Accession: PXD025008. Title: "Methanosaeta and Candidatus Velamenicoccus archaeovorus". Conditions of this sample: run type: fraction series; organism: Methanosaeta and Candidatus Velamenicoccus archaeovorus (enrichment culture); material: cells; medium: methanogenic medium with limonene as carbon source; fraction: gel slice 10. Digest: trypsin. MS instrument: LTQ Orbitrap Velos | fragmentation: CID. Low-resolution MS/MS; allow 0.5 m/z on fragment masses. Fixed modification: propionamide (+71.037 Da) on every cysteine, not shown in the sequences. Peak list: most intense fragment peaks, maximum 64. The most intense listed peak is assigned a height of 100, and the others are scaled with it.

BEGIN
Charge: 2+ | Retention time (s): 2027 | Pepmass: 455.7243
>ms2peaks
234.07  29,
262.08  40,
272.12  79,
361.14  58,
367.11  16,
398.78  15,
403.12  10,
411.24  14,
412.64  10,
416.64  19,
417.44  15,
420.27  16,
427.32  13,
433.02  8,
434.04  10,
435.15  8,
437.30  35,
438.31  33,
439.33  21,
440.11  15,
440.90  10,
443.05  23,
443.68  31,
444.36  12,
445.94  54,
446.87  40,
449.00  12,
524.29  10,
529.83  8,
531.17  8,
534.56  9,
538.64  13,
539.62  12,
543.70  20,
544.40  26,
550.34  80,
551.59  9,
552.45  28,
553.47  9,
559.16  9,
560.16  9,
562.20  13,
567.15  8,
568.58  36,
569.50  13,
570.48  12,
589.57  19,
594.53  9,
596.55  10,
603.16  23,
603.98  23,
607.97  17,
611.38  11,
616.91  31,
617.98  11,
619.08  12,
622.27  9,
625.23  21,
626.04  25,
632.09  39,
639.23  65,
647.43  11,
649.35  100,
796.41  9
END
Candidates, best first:
1) NFVYDPR (prob. 0.95)
Elemental formula: C42H59N11O12 | Calculated monoisotopic mass: 909.4345 Da | Mass error: -0.5 ppm | Neutral mass: 909.434 Da
Fragment assignments: y2 at 272.12, y4 at 550.34, y5 at 649.35, y6 at 796.41, y6++ at 398.78, b2 at 262.08, b3 at 361.14, b4 at 524.29, b5 at 639.23, a2 at 234.07